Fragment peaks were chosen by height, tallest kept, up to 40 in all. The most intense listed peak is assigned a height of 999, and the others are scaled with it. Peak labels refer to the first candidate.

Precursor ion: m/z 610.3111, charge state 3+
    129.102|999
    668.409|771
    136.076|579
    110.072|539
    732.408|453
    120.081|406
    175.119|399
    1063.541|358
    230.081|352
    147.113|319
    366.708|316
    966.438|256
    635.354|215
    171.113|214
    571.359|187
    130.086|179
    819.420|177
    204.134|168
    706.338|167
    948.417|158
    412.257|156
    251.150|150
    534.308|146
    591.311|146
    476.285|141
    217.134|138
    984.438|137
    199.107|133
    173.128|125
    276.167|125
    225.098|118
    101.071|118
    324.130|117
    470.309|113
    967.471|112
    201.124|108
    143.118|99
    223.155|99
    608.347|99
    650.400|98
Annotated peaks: 668.409 [y6-64] | 110.072 [immonium H] | 732.408 [y6] | 175.119 [y1] | 366.708 [y6(2+)] | 635.354 [y5] | 571.359 [y5-64] | 534.308 [y4] | 984.438 [b10] | 101.071 [immonium Q] | 324.130 [int(AHD)] | 470.309 [y4-64]
Peptide: GSLQAHDTSSLPTVIM[+15.9949]R (very likely, 90%)
PTMs: oxidation on M16
Bonds covered: 5 of 16
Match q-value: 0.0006
Protein: A-kinase anchor protein 13 (AKAP13, Q12802)
Protein's organism: Homo sapiens

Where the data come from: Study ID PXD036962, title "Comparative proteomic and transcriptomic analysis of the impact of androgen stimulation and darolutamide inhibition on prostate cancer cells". Source species: Homo sapiens. Experimental condition: strain: VCaP; material: prostate cancer cell line. Enzyme: trypsin. Fragmentation: HCD; instrument: Q Exactive Plus.